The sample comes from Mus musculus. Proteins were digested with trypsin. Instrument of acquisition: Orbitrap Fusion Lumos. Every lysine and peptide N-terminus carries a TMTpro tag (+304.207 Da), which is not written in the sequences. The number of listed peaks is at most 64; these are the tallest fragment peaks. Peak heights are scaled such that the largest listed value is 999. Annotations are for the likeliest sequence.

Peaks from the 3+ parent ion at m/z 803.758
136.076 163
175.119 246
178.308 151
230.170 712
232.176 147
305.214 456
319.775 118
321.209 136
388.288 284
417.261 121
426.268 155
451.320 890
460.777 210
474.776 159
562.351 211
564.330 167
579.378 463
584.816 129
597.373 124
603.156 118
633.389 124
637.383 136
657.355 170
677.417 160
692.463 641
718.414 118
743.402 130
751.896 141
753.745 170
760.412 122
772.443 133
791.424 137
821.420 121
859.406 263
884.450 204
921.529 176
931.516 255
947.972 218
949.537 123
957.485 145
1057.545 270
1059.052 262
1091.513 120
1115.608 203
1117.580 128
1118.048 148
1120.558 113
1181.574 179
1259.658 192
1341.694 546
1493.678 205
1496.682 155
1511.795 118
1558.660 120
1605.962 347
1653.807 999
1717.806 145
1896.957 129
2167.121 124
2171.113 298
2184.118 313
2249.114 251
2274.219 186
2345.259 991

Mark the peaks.
- 1653.807: b12-CH4SO
- 451.320: y1
- 692.463: y3
- 1341.694: b9
- 579.378: y2
- 305.214: tag ion
- 859.406: b12++
- 931.516: b6-NH3
- 562.351: y2-NH3
- 921.529: y5
- 564.330: b3
- 136.076: immonium Y
- 677.417: b4
- 474.776: b6++
- 1717.806: b12
- 417.261: b5++

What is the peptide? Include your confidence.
{"GTTIRDYTEM[Oxidation]NDLQK": 0.99}

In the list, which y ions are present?
y1, y2, y3 and y5.

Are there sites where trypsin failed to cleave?
n = 1; after R5.